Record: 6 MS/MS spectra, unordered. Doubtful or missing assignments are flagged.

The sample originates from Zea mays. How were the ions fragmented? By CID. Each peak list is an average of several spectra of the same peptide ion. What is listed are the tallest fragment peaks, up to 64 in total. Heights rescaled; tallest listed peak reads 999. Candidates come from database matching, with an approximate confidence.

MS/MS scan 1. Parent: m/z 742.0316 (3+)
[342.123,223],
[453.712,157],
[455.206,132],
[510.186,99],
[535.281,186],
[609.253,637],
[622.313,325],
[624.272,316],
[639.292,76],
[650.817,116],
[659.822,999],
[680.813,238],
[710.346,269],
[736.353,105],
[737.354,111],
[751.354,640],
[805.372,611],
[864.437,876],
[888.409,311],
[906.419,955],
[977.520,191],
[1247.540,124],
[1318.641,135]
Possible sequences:
  AADHDVPVTPDEIIESGLMSK (confidence 90%)
Bonds covered: 9 of 20
Fragment annotation:
| m/z | ion |
|---|---|
| 659.822 | y12++ |
| 906.419 | b9+ |
| 864.437 | y8+ |
| 751.354 | y7+ |
| 609.253 | b6+ |
| 805.372 | b8+ |
| 622.313 | y6+ |
| 624.272 | b12++ |
| 888.409 | b9-H2O+ |
| 710.346 | y13++ |
| 680.813 | b13++ |
| 342.123 | int(PDE) |
| 977.520 | y9+ |
| 535.281 | y5+ |
| 453.712 | b9++ |
| 1318.641 | y12+ |
| 455.206 | int(PDEI) |
| 1247.540 | b12+ |
| 650.817 | y12-H2O++ |
| 737.354 | b14++ |
| 510.186 | b5+ |
| 639.292 | int(PVTPDE) |

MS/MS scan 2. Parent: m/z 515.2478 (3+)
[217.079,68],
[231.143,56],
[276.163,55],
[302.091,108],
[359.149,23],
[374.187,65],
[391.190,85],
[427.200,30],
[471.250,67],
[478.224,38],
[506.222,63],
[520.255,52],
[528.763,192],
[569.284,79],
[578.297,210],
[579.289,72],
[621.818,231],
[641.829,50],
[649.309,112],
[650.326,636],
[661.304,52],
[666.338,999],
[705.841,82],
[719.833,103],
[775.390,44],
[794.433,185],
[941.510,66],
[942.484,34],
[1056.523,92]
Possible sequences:
  DEGSVDFKPWHAR (confidence 99%)
Bonds covered: 8 of 12
Fragment annotation:
| m/z | ion |
|---|---|
| 666.338 | y5+ |
| 650.326 | y11++ |
| 621.818 | y10++ |
| 578.297 | y9++ |
| 528.763 | y8++ |
| 794.433 | y6+ |
| 649.309 | y5-NH3+ |
| 302.091 | b3+ |
| 1056.523 | y8+ |
| 391.190 | int(DFK) |
| 705.841 | y12-H2O++ |
| 569.284 | y4+ |
| 217.079 | a2+ |
| 471.250 | y7++ |
| 941.510 | y7+ |
| 276.163 | int(FK) |
| 520.255 | y8-NH3++ |
| 359.149 | int(GSVD) |

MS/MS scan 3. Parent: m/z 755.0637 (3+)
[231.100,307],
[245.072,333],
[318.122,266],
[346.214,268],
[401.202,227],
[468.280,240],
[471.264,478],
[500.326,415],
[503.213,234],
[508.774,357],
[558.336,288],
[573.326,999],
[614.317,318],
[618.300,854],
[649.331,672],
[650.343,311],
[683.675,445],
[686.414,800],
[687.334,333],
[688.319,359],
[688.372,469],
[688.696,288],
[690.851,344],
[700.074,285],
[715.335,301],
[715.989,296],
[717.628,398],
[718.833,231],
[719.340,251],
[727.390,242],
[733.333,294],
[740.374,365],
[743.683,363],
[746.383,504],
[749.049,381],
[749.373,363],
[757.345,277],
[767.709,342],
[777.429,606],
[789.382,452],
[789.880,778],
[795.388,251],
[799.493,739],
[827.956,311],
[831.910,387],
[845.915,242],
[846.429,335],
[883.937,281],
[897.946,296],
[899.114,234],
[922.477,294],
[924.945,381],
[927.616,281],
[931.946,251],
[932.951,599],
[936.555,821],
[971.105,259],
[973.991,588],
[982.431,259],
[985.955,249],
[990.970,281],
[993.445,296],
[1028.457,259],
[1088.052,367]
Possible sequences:
  AELRPWQGTC(cam)QHLIGDLLR (confidence 90%)
Bonds covered: 6 of 18
Fragment annotation:
| m/z | ion |
|---|---|
| 573.326 | y5+ |
| 936.555 | y8+ |
| 686.414 | y6+ |
| 789.880 | b13++ isotope |
| 799.493 | y7+ |
| 688.372 | y17+++ |
| 789.382 | b13++ |
| 749.049 | parent-H2O+++ |
| 1088.052 | y18-NH3++ |
| 749.373 | parent-NH3+++ |
| 846.429 | b14++ isotope |
| 688.696 | y17+++ isotope |
| 931.946 | b16++ |
| 845.915 | b14++ |

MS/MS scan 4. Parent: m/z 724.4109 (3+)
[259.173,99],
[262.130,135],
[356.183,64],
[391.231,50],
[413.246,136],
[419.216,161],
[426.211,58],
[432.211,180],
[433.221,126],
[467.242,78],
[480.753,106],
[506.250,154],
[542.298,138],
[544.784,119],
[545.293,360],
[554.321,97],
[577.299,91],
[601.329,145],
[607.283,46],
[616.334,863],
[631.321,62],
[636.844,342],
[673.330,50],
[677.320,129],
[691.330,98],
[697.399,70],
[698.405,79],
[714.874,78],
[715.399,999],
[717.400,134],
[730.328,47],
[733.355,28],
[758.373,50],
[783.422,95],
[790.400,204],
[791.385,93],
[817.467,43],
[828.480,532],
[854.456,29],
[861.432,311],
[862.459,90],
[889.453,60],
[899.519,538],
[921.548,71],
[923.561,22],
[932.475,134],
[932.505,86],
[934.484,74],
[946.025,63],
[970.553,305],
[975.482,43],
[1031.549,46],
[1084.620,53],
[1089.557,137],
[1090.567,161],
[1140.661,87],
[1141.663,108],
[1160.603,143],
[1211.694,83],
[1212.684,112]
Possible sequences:
  ALAYSAGGVAVAGLAALVALQER (confidence 99%)
Bonds covered: 15 of 22
Fragment annotation:
| m/z | ion |
|---|---|
| 715.399 | y6+ |
| 616.334 | y5+ |
| 899.519 | y8+ |
| 828.480 | y7+ |
| 545.293 | y4+ |
| 861.432 | b10+ |
| 970.553 | y9+ |
| 790.400 | b9+ |
| 432.211 | y3+ |
| 419.216 | b4+ |
| 506.250 | b5+ |
| 1212.684 | y12+ isotope |
| 1141.663 | y11+ isotope |
| 691.330 | b8+ |
| 577.299 | b6+ |
| 1140.661 | y11+ |
| 1211.694 | y12+ |
| 697.399 | y6-H2O+ |
| 391.231 | a4+ |
| 673.330 | b8-H2O+ |
| 1031.549 | b12+ |

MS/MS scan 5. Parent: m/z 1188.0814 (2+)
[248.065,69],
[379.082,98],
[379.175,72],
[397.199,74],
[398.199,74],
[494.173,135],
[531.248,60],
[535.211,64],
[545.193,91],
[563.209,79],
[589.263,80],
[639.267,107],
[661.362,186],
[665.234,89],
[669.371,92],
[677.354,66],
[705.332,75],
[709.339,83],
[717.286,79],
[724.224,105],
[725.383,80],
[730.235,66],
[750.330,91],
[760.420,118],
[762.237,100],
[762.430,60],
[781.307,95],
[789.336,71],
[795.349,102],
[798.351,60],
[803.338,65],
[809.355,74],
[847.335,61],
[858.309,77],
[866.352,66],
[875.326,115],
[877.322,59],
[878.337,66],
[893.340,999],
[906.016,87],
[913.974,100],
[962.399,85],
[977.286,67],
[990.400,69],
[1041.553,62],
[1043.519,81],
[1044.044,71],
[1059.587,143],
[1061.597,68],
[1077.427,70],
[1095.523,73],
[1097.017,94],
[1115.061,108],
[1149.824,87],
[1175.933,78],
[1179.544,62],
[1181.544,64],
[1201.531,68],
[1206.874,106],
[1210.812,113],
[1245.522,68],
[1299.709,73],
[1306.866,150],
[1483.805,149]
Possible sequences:
  DSSLC(cam)C(cam)GLPSPAAWLVLQC(cam)LK (confidence 90%)
Bonds covered: 9 of 20
Fragment annotation:
| m/z | ion |
|---|---|
| 893.340 | b8+ |
| 661.362 | y5+ |
| 1059.587 | y8+ |
| 760.420 | y6+ |
| 875.326 | b8-H2O+ |
| 762.237 | b7-H2O+ |
| 545.193 | b5-H2O+ |
| 962.399 | a9+ |
| 1043.519 | y18++ |
| 563.209 | b5+ |
| 1077.427 | b10+ |
| 990.400 | b9+ |
| 1245.522 | b12+ |
| 535.211 | a5+ |
| 1179.544 | parent-NH3++ |
| 531.248 | y4-NH3+ |

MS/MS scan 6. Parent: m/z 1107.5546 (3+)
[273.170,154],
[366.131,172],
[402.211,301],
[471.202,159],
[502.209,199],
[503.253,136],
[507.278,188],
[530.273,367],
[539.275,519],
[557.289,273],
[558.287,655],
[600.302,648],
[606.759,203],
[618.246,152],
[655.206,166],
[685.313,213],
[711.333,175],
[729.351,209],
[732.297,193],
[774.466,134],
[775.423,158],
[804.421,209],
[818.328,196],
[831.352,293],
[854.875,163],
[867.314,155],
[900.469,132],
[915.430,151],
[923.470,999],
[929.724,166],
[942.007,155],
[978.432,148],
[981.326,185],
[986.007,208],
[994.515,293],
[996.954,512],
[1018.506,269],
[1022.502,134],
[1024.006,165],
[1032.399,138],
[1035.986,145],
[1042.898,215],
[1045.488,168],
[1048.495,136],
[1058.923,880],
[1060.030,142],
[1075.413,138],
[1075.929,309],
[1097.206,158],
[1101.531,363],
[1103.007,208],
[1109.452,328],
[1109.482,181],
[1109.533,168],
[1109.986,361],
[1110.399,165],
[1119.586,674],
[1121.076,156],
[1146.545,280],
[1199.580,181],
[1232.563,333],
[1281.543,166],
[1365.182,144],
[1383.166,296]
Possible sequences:
  APTTSVPPTAPVPLPAQSSTSTSTSDLEAQEPR (confidence 60%)
  other (confidence 40%)
Fragment annotation:
| m/z | ion |
|---|---|
| 923.470 | b10+ |
| 1119.586 | b12+ |
| 600.302 | y5+ |
| 539.275 | b6-H2O+ |
| 1101.531 | y21++ |
| 1232.563 | y11+ |
| 557.289 | b6+ |
| 729.351 | y6+ |
| 1199.580 | y23++ |
| 711.333 | y6-H2O+ |